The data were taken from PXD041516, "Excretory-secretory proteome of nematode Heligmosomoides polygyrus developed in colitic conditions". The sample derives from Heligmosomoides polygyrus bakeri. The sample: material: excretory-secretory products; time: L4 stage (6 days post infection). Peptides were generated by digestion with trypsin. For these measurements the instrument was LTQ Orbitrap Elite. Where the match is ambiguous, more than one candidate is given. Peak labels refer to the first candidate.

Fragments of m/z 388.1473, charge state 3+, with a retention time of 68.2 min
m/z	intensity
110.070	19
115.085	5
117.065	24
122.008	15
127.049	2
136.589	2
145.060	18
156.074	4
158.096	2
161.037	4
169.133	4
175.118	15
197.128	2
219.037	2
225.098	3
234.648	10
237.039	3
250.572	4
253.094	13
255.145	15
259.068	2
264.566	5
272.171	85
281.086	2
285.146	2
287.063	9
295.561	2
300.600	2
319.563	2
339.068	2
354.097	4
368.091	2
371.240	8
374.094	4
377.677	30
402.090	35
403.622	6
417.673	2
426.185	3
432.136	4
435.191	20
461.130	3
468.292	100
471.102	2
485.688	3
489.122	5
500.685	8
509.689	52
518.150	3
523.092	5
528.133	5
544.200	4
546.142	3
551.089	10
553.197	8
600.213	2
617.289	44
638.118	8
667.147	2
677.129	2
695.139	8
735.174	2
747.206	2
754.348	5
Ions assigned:
175.118,y(1)
272.171,y(2)
136.589,y(2)++
371.240,y(3)
468.292,y(4)
234.648,y(4)++
617.289,y(5)
754.348,y(6)
377.677,y(6)++
435.191,y(7)++
509.689,y(8)++
145.060,b(2)
546.142,b(5)
695.139,b(6)
255.145,y(2)-NH3
426.185,y(7)-H2O++
500.685,y(8)-H2O++
544.200,y(9)-H2O++
127.049,b(2)-H2O
528.133,b(5)-H2O
677.129,b(6)-H2O
339.068,b(6)-H2O++
117.065,a(2)
518.150,a(5)
667.147,a(6)
169.133,int PV-CO
197.128,int PV
225.098,int DH-CO
253.094,int DH
259.068,int HC[Methylthio]-CO
287.063,int HC[Methylthio]
402.090,int C[Methylthio]DH
489.122,int SC[Methylthio]DH
551.089,int C[Methylthio]DHC[Methylthio]
110.070,immonium H
Proposed peptides:
* GSC[Methylthio]DHC[Methylthio]PVPR, probability 99%
PTMs: methylthio (MMTS) blocking on C3 and methylthio (MMTS) blocking on C6 | Formula: C44H71N15O14S4 | Calculated mass: 1161.4188 Da | Error: +1.1 ppm | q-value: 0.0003